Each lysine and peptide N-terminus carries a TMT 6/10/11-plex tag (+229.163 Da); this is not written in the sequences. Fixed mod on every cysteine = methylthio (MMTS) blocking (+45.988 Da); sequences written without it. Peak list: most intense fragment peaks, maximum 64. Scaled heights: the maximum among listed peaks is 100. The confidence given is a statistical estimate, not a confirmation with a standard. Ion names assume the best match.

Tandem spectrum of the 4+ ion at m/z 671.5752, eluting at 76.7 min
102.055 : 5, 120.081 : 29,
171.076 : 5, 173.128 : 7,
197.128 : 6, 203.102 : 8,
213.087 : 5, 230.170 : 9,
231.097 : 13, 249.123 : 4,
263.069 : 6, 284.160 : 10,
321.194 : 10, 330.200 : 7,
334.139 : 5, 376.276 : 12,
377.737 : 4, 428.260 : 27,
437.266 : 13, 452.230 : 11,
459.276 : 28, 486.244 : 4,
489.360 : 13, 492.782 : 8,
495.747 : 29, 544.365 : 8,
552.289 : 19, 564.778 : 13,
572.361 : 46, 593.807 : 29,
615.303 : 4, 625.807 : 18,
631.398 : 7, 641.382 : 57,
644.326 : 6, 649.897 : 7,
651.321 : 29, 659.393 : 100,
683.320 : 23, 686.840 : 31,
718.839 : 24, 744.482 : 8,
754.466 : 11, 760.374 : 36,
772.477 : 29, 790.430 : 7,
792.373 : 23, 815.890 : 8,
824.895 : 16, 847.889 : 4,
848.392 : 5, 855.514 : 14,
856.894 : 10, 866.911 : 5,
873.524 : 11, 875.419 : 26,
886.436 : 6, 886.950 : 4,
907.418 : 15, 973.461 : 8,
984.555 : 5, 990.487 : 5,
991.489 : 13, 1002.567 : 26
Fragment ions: b3 459.276; b4 572.361; b5 659.393; b6 772.477; b7 873.524; b8 1002.567; y9-H3PO4^2+ 452.230; y10-H3PO4 990.487; y10-H3PO4^2+ 495.747; y11-H3PO4^2+ 552.289; y12-H3PO4^2+ 625.807; y13-H3PO4^2+ 683.320; y14-H3PO4^2+ 718.839; y15-H3PO4^2+ 792.373; y16-H3PO4^2+ 856.894; y17-H3PO4^2+ 907.418; b5-H2O 641.382; b6-H2O 754.466; b7-H2O 855.514; b8-H2O 984.555; a4 544.365; a5 631.398; a6 744.482; internal TE-CO 203.102; internal TE-H2O 213.087; internal TE 231.097; internal DM[Oxidation] 263.069; internal FAD 334.139; imm E 102.055; imm F 120.081; whole tag 230.170
Peptide call: AGTLSITEFADM[Oxidation]LSGNAGGFRS[Phospho]R
Match confidence: strong
Other possibilities: AGTLSITEFADM[Oxidation]LS[Phospho]GNAGGFRSR (very weak)
The site of the modification is ambiguous.
Modifications: oxidation on M12 and phosphorylation on S22; Share of listed intensity explained: 61%; Protein's organism: Mus musculus; Precursor neutral mass: 2682.272 Da; Stretches of unproven order: A1-T3, F9-R23

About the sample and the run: The origin of the sample is Mus musculus. Conditions of this sample: strain: C57BL/6J; material: quadriceps muscle; extract: TiO2 phosphopeptide enrichment (acetyl-lysine flow-through); sex: male; mixed groups: young, aged, aged + Corylin, pooled reference. The enzyme used for digestion was trypsin. Data were collected on Orbitrap Fusion Lumos.